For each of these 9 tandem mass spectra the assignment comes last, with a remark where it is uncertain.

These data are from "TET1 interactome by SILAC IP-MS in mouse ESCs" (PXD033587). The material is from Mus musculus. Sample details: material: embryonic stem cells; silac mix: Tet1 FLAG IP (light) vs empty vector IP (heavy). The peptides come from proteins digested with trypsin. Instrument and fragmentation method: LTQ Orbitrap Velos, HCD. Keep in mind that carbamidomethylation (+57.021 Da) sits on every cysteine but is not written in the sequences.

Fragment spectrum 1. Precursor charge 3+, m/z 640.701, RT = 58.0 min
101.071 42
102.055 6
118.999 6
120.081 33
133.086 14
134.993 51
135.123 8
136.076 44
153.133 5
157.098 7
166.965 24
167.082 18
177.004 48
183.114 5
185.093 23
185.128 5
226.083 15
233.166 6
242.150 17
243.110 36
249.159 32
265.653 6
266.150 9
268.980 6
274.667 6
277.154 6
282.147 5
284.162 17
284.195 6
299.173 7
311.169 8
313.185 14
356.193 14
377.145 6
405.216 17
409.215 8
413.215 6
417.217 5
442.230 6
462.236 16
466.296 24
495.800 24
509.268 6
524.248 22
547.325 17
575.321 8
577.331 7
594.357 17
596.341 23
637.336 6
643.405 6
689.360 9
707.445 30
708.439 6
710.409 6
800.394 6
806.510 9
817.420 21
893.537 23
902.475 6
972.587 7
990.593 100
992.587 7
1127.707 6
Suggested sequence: LYQGINQLPSVIQALEK(+6) (99%)
Peak assignments: y9 at 990.59; Y immonium at 136.08; Q immonium at 101.07; int(NQ) at 243.11; a2 at 249.16; y6 at 707.45; y4 at 466.30; y9^2+ at 495.80; y8 at 893.54; int(PSVIQA) at 596.34; int(PS) at 185.09; b7 at 817.42; int(PS-18) at 167.08; a5 at 547.33; int(PSV) at 284.16; int(QL) at 242.15; b3 at 405.22; y5 at 594.36; b4 at 462.24; int(INQ) at 356.19; int(IQA) at 313.19; y7 at 806.51; int(PSV-18) at 266.15; b6 at 689.36; y1-18 at 135.12; b5 at 575.32; int(PS-28) at 157.10; int(QGI) at 299.17; y5-17 at 577.33; y9-18 at 972.59; b2 at 277.15; int(QALE) at 442.23; b7-17 at 800.39; int(QGIN) at 413.22; E immonium at 102.06; int(AL) at 185.13; y1 at 153.13

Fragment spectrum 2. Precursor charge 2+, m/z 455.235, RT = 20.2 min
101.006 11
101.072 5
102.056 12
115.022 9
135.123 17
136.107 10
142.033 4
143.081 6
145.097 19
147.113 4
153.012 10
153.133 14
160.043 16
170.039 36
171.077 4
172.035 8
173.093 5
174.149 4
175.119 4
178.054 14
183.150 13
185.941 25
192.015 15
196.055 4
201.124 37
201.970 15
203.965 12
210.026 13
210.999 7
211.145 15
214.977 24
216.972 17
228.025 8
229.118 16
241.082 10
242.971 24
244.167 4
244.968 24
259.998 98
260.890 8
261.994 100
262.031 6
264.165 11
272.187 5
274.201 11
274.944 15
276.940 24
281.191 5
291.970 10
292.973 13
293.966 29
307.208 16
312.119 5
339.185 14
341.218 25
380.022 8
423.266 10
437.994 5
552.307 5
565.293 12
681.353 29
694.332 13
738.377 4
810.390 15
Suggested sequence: VEEEAAQK(+6) (95%)
Peak assignments: a2 at 201.12; y6 at 681.35; y1-18 at 135.12; b2 at 229.12; y7 at 810.39; y1 at 153.13; E immonium at 102.06; y2-17 at 264.17; y4 at 423.27; y1-17 at 136.11; y2 at 281.19; Q immonium at 101.07; y5 at 552.31

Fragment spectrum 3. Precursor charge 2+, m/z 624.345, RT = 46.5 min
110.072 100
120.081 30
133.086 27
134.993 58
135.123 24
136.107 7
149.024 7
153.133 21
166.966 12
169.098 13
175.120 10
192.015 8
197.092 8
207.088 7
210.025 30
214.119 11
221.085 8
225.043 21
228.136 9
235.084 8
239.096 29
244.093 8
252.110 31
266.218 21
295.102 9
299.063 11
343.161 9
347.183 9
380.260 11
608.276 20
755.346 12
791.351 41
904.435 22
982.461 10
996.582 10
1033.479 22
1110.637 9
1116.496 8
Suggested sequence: HNLQDFINIK(+6) (99%)
Peak assignments: H immonium at 110.07; b2 at 252.11; F immonium at 120.08; y1-18 at 135.12; y2 at 266.22; y1 at 153.13; b5 at 608.28; b6 at 755.35; y3 at 380.26; y8 at 996.58; b3-18 at 347.18; y9 at 1110.64; int(NL) at 228.14; b2-17 at 235.08; int(QD) at 244.09; y1-17 at 136.11

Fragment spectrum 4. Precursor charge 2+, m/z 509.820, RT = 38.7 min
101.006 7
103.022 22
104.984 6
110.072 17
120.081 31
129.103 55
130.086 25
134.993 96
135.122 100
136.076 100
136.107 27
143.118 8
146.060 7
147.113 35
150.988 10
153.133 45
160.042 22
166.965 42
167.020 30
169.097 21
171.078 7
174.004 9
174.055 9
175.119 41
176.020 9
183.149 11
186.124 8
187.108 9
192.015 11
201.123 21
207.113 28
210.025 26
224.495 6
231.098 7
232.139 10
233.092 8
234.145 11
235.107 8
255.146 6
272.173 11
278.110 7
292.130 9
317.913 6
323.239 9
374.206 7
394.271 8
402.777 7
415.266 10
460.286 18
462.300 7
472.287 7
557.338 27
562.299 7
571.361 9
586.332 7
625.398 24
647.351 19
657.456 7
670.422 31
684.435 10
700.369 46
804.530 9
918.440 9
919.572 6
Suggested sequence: VDK(+6)LYAGLK(+6) (99%)
Peak assignments: Y immonium at 136.08; y1-18 at 135.12; y1 at 153.13; y6 at 670.42; y5 at 557.34; y1-17 at 136.11; y8^2+ at 460.29; a2 at 187.11; y7 at 804.53; y3 at 323.24; int(YAG) at 292.13; y4 at 394.27; b4 at 462.30; y7^2+ at 402.78; y8 at 919.57

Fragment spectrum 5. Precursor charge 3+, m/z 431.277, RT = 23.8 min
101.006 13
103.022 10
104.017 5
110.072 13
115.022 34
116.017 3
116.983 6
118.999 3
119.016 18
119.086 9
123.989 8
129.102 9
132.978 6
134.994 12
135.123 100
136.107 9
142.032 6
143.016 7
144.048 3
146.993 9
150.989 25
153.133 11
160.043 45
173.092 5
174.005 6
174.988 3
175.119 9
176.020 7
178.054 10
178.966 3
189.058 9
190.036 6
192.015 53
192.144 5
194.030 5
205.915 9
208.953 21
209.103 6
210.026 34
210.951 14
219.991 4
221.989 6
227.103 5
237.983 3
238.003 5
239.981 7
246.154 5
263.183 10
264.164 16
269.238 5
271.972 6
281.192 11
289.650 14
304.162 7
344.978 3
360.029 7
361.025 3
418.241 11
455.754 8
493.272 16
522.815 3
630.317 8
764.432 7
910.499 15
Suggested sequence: IK(+6)K(+6)PEGK(+6)PDQK(+6) (80%)
Peak assignments: y1-18 at 135.12; y4 at 493.27; y2-17 at 264.16; y8 at 910.50; y2 at 281.19; y1 at 153.13; y2-18 at 263.18; y1-17 at 136.11; y8^2+ at 455.75; y9^2+ at 522.82

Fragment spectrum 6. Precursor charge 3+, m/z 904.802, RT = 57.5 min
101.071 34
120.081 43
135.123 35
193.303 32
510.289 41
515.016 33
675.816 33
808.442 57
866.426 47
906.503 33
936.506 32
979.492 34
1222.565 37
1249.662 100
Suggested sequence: K(+6)LDGETTDLQDQIAELQAQVDELK(+6) (90%)
Peak assignments: y11 at 1249.66; y7 at 808.44; b8 at 866.43; y4 at 510.29; b11 at 1222.57; y1-18 at 135.12; b9 at 979.49; Q immonium at 101.07; b12^2+ at 675.82; y8 at 936.51

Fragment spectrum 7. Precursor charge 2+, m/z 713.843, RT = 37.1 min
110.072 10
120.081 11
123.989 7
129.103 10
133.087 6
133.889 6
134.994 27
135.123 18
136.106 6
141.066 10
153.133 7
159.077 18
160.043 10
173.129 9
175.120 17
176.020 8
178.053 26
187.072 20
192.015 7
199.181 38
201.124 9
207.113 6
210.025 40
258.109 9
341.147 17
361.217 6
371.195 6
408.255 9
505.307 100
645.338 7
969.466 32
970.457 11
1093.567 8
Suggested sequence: GEATVSFDDPPSAK(+6) (90%)
Peak assignments: y5 at 505.31; y9 at 969.47; b2 at 187.07; y1-18 at 135.12; a2 at 159.08; b4-18 at 341.15; F immonium at 120.08; y4 at 408.26; int(TV-28) at 173.13; b3 at 258.11; int(TV) at 201.12; y1 at 153.13; y1-17 at 136.11

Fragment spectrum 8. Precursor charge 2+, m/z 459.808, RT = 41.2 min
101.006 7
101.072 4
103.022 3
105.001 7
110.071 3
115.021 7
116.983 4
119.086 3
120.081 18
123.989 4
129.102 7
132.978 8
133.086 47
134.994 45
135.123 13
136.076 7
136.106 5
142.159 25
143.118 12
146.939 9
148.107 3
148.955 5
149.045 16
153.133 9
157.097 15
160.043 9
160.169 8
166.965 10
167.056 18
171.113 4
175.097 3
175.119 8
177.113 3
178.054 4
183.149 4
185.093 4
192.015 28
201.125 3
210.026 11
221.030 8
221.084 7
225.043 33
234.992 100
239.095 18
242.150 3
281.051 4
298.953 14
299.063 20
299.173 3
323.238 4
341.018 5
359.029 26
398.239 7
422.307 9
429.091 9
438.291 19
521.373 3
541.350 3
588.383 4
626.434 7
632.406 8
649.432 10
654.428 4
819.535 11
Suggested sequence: VGLQVVAVK(+6) (90%)
Peak assignments: b2 at 157.10; y1-18 at 135.12; y8 at 819.54; y6 at 649.43; y1 at 153.13; y4 at 422.31; y6-17 at 632.41; a2 at 129.10; b4 at 398.24; y1-17 at 136.11; y3 at 323.24; Q immonium at 101.07; y5 at 521.37

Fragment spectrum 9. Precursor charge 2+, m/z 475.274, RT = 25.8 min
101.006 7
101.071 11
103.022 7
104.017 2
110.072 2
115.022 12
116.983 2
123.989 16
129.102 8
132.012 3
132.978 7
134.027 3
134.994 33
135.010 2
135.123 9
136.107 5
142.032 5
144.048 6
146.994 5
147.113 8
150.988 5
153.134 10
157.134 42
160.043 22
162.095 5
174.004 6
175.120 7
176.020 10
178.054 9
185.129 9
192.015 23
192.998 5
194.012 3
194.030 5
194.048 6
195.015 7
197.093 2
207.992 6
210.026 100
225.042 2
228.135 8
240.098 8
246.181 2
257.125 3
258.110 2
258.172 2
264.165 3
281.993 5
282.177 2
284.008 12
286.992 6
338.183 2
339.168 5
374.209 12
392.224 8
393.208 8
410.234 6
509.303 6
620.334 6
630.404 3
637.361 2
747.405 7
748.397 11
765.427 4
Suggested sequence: AIQQVQEK(+6) (99%)
Peak assignments: a2 at 157.13; y6-18^2+ at 374.21; y6-17 at 748.40; Q immonium at 101.07; y1 at 153.13; b2 at 185.13; y1-18 at 135.12; y3-17 at 393.21; y3-18 at 392.22; y6-18 at 747.41; y5-17 at 620.33; y4 at 509.30; y3 at 410.23; y1-17 at 136.11; y6 at 765.43; y2-18 at 264.17; y2 at 282.18; y5 at 637.36